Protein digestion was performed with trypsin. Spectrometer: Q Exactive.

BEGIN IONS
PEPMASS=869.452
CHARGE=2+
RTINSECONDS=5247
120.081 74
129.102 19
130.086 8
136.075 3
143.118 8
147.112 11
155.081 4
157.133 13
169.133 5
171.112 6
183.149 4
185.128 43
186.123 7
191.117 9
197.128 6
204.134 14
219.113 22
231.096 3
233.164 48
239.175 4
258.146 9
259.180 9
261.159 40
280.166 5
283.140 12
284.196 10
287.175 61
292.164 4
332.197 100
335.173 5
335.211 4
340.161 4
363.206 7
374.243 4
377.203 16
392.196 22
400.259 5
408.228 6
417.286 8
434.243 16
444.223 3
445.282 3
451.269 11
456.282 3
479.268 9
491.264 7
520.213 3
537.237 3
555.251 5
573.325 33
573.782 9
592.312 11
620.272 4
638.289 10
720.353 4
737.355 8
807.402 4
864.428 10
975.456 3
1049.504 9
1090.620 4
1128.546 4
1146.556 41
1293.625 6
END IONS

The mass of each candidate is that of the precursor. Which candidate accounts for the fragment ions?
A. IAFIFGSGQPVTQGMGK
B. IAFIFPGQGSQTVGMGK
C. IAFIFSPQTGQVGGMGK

The answer is B, IAFIFPGQGSQTVGMGK. b and y ions with a match: 10 for A, 15 for B and 10 for C.

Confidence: very high, 99%
Labelled peaks: 120.081 imm(F); 129.102 y1-H2O; 130.086 y1-NH3; 147.112 y1; 155.081 int. PG; 157.133 a2; 185.128 b2; 186.123 y2-H2O; 191.117 int. AF-CO; 204.134 y2; 219.113 int. AF; 233.164 int. FI-CO; 258.146 int. TVG; 261.159 int. FI; 283.140 int. PGQ; 332.197 b3; 335.173 y3; 340.161 int. PGQG; 392.196 y4; 408.228 int. FIF; 417.286 a4; 445.282 b4; 479.268 int. AFIF; 491.264 y5; 555.251 int. PGQGSQ; 573.782 y12²⁺; 592.312 y6; 807.402 y8; 864.428 y9; 975.456 y10-NH3; 1049.504 y11; 1128.546 y12-H2O; 1146.556 y12; 1293.625 y13
Probably co-isolated: GLLAEYKEFLPVTEK, charge 2, m/z 868.98; its peaks: 171.112 b2; 284.196 b3; 377.203 y3; 573.325 y5; 1090.620 y9